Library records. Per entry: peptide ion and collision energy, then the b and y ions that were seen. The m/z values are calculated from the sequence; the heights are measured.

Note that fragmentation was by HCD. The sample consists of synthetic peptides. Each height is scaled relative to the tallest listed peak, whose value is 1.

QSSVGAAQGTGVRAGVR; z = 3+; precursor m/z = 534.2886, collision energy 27
175.119 <0.01> y1
216.098 <0.05> b2
303.130 <0.01> b3
436.757 <0.06> y9 2+
500.786 <0.09> y10 2+
536.305 <0.27> y11 2+
571.823 <0.16> y12 2+
600.334 <1.00> y13 2+
649.868 <0.11> y14 2+
693.384 <0.26> y15 2+
736.900 <0.10> y16 2+

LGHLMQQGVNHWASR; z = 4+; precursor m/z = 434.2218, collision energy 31
175.119 <0.11> y1
262.151 <0.11> y2
276.652 <0.01> b5 2+
308.172 <0.54> b3
328.667 <0.24> y5 2+
333.188 <0.40> y3
340.681 <0.11> b6 2+
385.688 <0.29> y6 2+
421.256 <0.25> b4
435.222 <0.06> y7 2+
463.733 <0.58> y8 2+
519.267 <1.00> y4
527.763 <0.05> y9 2+
540.932 <0.03> y14 3+
552.296 <0.22> b5
656.326 <0.22> y5
657.312 <0.08> y11 2+
680.355 <0.11> b6
713.854 <0.02> y12 2+
770.369 <0.23> y6
869.438 <0.01> y7
926.459 <0.05> y8

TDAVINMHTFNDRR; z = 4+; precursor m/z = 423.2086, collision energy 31
166.114 <0.05> y2 2+
175.119 <0.19> y1
217.082 <0.28> b2
288.119 <0.06> b3
315.827 <0.02> y7 3+
331.220 <0.23> y2
354.183 <0.01> y5 2+
397.521 <0.04> y9 3+
404.707 <0.10> y6 2+
435.216 <0.12> y10 3+
468.238 <0.05> y11 3+
473.236 <0.20> y7 2+
538.756 <0.26> y8 2+
595.778 <0.95> y9 2+
652.320 <1.00> y10 2+
701.854 <0.18> y11 2+
707.358 <0.02> y5
808.406 <0.02> y6

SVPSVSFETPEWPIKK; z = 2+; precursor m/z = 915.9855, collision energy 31
147.113 <0.22> y1
187.108 <0.19> b2
275.208 <0.33> y2
284.160 <0.31> b3
371.193 <0.32> b4
388.292 <0.03> y3
485.345 <1.00> y4
564.308 <0.03> y9 2+
671.424 <0.33> y5
681.359 <0.13> y11 2+
730.893 <0.07> y12 2+
774.409 <0.07> y13 2+
822.935 <0.95> y14 2+
872.469 <0.05> y15 2+
897.519 <0.79> y7
998.567 <0.48> y8
1127.609 <0.37> y9
1160.547 <0.12> b11
1274.678 <0.31> y10
1361.710 <0.80> y11
1460.778 <0.16> y12
1547.810 <0.15> y13
1644.863 <0.16> y14

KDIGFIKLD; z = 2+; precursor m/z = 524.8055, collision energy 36
134.045 <0.08> y1
244.129 <0.65> b2
247.129 <0.62> y2
357.213 <0.46> b3
375.224 <1.00> y3
414.235 <0.12> b4
458.287 <0.12> b8 2+
488.308 <0.23> y4
561.303 <0.65> b5
635.376 <0.08> y5
674.387 <0.88> b6
692.398 <0.31> y6
802.482 <0.31> b7
805.482 <0.15> y7
920.509 <0.23> y8

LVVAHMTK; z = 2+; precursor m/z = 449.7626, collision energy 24
147.113 <0.03> y1
213.160 <0.42> b2
248.160 <0.02> y2
312.228 <0.04> b3
343.686 <0.20> y6 2+
379.201 <0.03> y3
393.221 <0.10> y7 2+
516.260 <0.09> y4
520.324 <0.02> b5
587.297 <0.22> y5
651.365 <0.01> b6
686.365 <1.00> y6
752.412 <0.02> b7
785.434 <0.12> y7